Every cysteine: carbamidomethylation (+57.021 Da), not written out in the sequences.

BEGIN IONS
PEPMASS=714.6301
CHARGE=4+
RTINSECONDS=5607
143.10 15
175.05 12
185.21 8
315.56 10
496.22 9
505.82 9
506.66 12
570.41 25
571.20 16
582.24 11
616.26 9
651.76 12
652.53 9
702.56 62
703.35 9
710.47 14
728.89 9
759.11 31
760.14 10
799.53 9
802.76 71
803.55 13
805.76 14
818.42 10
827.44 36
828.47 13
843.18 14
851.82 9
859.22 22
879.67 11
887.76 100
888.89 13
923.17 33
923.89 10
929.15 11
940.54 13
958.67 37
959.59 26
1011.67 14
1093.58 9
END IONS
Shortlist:
- VPEAVSDEIAAGLSITYGTTLHALRDR - almost certain
Modifications: none; Molecular formula: C124H203N35O42; Theoretical neutral mass: 2854.4825 Da; Precursor mass error: +3.1 ppm; Bond coverage: 8 of 26; Protein: Alcohol dehydrogenase zinc-binding domain protein (Mchl_0924, B7L252); Location: 108-134; Protein's organism: Methylorubrum extorquens; Precursor neutral mass: 2854.491 Da; Order taken from the database: V1-V5, S6-E8, A11-L13, T16-D26
Assigned peaks:
mz,ion
175.05,y1
496.22,b5
506.66,y13+++ or b10++
570.41,y10++ or b12++
702.56,y12++
710.47,precursor-H2O++++
759.11,y13++
799.53,a8
802.76,y14++
827.44,b8
828.47,b8 iso1
859.22,y15++ or b17++
887.76,y16++ or b18++
923.17,y17++
929.15,b19-H2O++
940.54,b9
958.67,y18++
1011.67,b10

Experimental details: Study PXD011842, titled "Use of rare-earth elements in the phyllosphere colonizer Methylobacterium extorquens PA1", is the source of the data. The sample under study is from Methylorubrum extorquens PA1. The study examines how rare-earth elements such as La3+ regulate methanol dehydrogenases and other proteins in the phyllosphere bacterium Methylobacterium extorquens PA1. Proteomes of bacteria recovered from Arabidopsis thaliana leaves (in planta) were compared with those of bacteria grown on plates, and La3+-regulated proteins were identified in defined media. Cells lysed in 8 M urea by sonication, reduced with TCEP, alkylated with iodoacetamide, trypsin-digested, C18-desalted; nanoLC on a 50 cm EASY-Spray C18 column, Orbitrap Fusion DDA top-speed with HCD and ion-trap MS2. Conditions of this sample: strain: PA1; material: bacterial cells. The peptides come from proteins digested with trypsin. For these measurements the instrument was Orbitrap Fusion and fragmentation was done by HCD. Low-resolution MS/MS; allow 0.5 m/z on fragment masses.